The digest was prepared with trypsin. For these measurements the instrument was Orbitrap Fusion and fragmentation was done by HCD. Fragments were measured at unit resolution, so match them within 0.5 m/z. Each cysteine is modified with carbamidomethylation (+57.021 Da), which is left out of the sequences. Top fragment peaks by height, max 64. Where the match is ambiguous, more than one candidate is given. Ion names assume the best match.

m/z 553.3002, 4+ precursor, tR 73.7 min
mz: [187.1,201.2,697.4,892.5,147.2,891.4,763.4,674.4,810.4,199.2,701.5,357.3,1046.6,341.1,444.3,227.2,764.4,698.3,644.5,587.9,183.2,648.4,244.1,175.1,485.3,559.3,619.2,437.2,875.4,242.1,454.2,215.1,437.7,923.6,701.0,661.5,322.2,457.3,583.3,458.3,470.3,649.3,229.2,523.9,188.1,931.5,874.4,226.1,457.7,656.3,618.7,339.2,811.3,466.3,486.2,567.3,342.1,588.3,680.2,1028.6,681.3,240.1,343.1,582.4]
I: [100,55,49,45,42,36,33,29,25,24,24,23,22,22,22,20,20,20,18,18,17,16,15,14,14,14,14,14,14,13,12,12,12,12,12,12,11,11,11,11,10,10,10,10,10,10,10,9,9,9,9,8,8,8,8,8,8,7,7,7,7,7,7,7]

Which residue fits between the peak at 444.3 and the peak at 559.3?
A residue mass of 115.0, that of aspartate (D), matches the observed gap of 115.0.

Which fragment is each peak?
147.2 [y1] | 201.2 [a2] | 229.2 [b2] | 339.2 [b3-H2O or y3-H2O] | 357.3 [y3 or b3] | 444.3 [y4] | 454.2 [b4] | 466.3 [y8 2+] | 523.9 [y9 2+] | 559.3 [y5] | 583.3 [b5] | 587.9 [y10 2+] | 618.7 [y16 3+ or b16 3+] | 644.5 [y11 2+] | 674.4 [y6] | 697.4 [b6] | 698.3 [b6 iso1] | 701.0 [y12 2+] | 810.4 [b7] | 811.3 [b7 iso1] | 923.6 [b8] | 931.5 [y8] | 1028.6 [y9-H2O] | 1046.6 [y9]

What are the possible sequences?
DLKPENILLKDEKDDSPIK [99%]

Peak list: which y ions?
y1, y4, y5, y6, y8, y9, y10, y11 and y12.